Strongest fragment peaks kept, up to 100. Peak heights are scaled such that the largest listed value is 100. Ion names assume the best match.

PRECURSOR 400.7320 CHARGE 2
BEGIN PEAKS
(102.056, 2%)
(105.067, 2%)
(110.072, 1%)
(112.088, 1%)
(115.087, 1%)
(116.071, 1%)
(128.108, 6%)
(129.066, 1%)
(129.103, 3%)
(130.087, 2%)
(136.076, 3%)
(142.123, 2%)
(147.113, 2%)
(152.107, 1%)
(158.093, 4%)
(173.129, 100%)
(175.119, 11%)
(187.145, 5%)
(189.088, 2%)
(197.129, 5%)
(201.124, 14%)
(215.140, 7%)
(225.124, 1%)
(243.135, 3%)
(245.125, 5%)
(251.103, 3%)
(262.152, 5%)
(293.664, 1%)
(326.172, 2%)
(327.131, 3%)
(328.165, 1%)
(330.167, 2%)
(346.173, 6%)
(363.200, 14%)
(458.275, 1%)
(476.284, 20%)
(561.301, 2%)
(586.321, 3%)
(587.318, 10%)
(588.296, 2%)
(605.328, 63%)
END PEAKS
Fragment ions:
* 147.113 = y1 +K
* 586.321 = y5
* 293.664 = y5²⁺
* 215.140 = b2 +LT
* 129.103 = y1-H2O
* 130.087 = y1-NH3
* 197.129 = b2-H2O
* 187.145 = a2
Interpretation: LTPDNLK, 75%
Neutral mass: 799.449 Da

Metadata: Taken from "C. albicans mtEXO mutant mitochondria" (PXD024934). In terms of species, the sample is from Candida albicans. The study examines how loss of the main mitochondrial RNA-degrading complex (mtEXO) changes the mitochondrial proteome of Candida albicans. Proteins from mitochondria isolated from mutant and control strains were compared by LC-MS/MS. Conditions of this sample: material: isolated mitochondria; extract: FASP trypsin digest. Digestion: trypsin. MS/MS on LTQ Orbitrap Elite, fragmentation by HCD.